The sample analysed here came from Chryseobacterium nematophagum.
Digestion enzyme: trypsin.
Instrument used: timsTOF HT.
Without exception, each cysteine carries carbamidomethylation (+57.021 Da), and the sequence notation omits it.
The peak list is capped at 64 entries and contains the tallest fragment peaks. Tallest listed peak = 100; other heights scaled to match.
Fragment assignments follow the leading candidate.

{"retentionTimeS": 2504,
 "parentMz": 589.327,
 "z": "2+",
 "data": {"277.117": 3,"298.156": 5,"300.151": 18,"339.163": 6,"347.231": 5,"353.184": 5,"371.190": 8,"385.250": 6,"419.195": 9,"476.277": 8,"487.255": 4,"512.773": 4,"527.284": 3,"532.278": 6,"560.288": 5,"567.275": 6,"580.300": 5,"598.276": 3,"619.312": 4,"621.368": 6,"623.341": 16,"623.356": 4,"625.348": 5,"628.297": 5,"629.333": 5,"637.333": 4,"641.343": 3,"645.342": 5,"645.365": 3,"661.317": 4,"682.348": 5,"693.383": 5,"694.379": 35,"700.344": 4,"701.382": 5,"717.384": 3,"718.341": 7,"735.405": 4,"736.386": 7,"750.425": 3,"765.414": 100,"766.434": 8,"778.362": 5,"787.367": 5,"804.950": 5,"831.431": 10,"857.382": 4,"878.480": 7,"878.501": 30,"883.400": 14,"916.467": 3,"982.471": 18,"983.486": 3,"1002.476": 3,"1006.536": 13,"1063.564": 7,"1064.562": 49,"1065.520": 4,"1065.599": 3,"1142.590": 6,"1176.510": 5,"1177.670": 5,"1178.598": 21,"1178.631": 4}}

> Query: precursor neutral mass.
The m/z less the proton mass (1.00728), all multiplied by 2, is 1176.639 Da.

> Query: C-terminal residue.
It is lysine (K).

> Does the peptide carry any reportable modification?
Modifications to report: none.

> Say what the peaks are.
347.231 -> y3, 476.277 -> y4, 623.341 -> y5, 694.379 -> y6, 765.414 -> y7, 878.501 -> y8, 1064.562 -> y10, 300.151 -> b3, 831.431 -> b8, 277.117 -> int FE, 419.195 -> int AAFE

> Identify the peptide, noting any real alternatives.
IGEIAAFEISK
Probability: 0.99
Lower-ranked matches: none